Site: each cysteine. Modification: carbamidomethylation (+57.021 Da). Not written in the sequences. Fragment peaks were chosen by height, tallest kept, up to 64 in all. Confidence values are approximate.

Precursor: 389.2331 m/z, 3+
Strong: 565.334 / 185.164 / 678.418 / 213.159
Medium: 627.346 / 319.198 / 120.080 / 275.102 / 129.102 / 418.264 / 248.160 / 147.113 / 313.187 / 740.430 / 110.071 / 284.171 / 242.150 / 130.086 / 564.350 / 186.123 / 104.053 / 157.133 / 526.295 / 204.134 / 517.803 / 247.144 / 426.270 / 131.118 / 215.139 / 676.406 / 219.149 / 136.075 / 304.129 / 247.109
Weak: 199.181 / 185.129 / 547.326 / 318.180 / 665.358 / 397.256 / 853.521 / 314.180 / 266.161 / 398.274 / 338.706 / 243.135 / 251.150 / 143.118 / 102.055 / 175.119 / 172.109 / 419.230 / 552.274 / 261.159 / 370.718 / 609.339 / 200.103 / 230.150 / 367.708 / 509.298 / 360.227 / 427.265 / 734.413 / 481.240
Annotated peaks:
- 147.113: y1 +K
- 284.171: y2 +H
- 397.256: y3 +L
- 526.295: y4 +E
- 627.346: y5 +T
- 314.180: y5++
- 740.430: y6 +I
- 370.718: y6++
- 853.521: y7 +L
- 427.265: y7++
- 242.150: b2 +IQ
- 313.187: b3 +A
- 426.270: b4 +L
- 129.102: y1-H2O
- 130.086: y1-NH3
- 266.161: y2-H2O
- 609.339: y5-H2O
- 517.803: y9-H2O++
- 398.274: a4
- 481.240: internal TELH
- 102.055: imm(E)
- 110.071: imm(H)
Putative peptide: IQALITELHK
Confidence in the match: 0.90
Monoisotopic mass: 1164.6867 Da
Mass error: -7.9 ppm
Share of listed intensity explained: 26%
Bond coverage: 8 of 9
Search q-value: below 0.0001
Organism: Bacteroides intestinalis
Precursor neutral mass: 1164.677 Da
Order not shown by the fragments: I1-Q2

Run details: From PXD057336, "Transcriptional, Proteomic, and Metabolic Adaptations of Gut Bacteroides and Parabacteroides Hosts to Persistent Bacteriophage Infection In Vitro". The proteins were cleaved with trypsin. Note that the data were acquired on Orbitrap Exploris 480 with HCD fragmentation.